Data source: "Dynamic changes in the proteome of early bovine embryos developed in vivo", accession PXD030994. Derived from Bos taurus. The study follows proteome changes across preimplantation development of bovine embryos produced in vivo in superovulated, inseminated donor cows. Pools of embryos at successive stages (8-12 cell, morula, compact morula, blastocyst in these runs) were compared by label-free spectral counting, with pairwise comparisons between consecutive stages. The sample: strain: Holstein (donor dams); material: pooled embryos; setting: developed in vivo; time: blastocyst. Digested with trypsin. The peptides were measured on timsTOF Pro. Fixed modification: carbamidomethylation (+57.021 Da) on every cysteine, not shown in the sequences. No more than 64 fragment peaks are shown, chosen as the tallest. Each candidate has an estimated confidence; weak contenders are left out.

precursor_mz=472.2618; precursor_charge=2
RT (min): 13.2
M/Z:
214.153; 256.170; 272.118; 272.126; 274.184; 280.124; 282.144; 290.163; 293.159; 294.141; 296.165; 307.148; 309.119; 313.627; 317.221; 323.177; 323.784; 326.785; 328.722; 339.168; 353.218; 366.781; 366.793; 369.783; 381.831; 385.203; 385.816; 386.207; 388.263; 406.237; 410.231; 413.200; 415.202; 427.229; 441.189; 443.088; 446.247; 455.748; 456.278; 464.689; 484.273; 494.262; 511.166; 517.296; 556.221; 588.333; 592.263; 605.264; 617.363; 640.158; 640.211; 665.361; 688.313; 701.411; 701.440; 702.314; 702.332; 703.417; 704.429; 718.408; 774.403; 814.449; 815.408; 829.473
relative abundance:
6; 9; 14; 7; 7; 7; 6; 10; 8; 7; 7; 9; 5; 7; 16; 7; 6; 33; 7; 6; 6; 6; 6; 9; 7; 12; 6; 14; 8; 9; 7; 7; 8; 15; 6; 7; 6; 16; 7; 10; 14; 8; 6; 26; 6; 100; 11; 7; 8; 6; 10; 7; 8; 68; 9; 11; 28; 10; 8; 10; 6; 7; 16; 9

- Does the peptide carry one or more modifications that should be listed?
  No.

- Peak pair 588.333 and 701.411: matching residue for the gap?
  The residue matching the gap of 113.078 is leucine or isoleucine (L/I), residue mass 113.084.

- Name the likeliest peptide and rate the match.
  1. NQIAAEVAK - almost certain, 99%

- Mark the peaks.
  b3-NH3	339.168
int IAAE	385.203
y8-H2O++	406.237
b4	427.229
y5	517.296
y6	588.333
y7	701.411
y8	829.473

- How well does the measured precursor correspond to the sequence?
  m/z (calc) = 472.2640; error = -4.7 ppm.